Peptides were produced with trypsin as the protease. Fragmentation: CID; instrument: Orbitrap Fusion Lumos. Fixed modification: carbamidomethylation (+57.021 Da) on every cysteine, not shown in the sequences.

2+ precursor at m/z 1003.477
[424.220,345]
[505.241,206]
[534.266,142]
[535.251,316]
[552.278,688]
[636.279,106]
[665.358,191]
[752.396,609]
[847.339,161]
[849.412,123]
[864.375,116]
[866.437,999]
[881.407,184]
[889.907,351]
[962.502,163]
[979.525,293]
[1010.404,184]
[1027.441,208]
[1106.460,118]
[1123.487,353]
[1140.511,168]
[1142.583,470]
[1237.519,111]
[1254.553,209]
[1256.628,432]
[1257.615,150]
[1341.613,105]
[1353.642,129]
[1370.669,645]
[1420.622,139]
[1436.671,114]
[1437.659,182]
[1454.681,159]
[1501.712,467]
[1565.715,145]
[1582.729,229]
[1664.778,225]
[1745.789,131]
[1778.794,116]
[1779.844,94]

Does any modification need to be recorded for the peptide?
No reportable modification.

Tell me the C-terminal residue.
It is lysine (K).

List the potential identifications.
NINYMNNYLNSIQYNK
Estimated probability: 0.99
Alternatives: n/a

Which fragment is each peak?
424.220 -> y3; 552.278 -> y4; 665.358 -> y5; 752.396 -> y6; 866.437 -> y7; 979.525 -> y8; 1142.583 -> y9; 1256.628 -> y10; 1370.669 -> y11; 1501.712 -> y12; 1664.778 -> y13; 1778.794 -> y14; 889.907 -> y14++; 505.241 -> b4; 636.279 -> b5; 864.375 -> b7; 1027.441 -> b8; 1140.511 -> b9; 1254.553 -> b10; 1341.613 -> b11; 1454.681 -> b12; 1582.729 -> b13; 1745.789 -> b14; 534.266 -> y4-H2O; 535.251 -> y4-NH3; 849.412 -> y7-NH3; 962.502 -> y8-NH3; 1353.642 -> y11-NH3; 881.407 -> y14-NH3++; 847.339 -> b7-NH3; 1010.404 -> b8-NH3; 1123.487 -> b9-NH3; 1237.519 -> b10-NH3; 1436.671 -> b12-H2O; 1437.659 -> b12-NH3; 1565.715 -> b13-NH3

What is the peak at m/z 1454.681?
The signal at m/z 1454.681 is annotated b12: the first 12 residues (NINYMNNYLNSI), charge 1+.

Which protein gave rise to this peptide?
Merozoite surface protein MSA180 (PF3D7_1014100, Q8IJQ4), residues 1127 to 1142.